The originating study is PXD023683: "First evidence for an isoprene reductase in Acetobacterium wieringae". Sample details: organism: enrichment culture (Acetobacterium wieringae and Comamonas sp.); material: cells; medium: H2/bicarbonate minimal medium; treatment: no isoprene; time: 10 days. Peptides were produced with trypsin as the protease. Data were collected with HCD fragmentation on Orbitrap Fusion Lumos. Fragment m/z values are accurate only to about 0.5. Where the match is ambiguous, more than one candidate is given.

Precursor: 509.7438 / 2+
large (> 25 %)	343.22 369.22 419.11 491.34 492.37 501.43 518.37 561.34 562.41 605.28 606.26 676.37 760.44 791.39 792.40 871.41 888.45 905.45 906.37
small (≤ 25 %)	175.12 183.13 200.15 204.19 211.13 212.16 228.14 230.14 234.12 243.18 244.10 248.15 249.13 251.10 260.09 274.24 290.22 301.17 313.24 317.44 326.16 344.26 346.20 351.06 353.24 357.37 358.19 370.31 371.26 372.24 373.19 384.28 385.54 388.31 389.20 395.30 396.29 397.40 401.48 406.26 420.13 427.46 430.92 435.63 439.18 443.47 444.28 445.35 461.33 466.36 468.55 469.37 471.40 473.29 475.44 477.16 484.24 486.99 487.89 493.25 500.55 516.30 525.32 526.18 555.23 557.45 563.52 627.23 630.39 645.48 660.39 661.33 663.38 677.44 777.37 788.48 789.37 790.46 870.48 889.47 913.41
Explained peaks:
175.12 → y1 +R
290.22 → y2 +D
419.11 → y3 +E
518.37 → y4 +V
605.28 → y5 +S
676.37 → y6 +A
791.39 → y7 +D
905.45 → y8 +N
228.14 → b2 +LN
343.22 → b3 +D
888.45 → y8-17
211.13 → b2-17
326.16 → b3-17
484.24 → b5-17
200.15 → a2
420.13 → y3 M+1
606.26 → y5 M+1
677.44 → y6 M+1
792.40 → y7 M+1
889.47 → y8-17 M+1
906.37 → y8 M+1
Call: LNDASVEDR, probability 99%
Modified residues: none; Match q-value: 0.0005; Measured neutral mass: 1017.473 Da; Order not shown by the fragments: none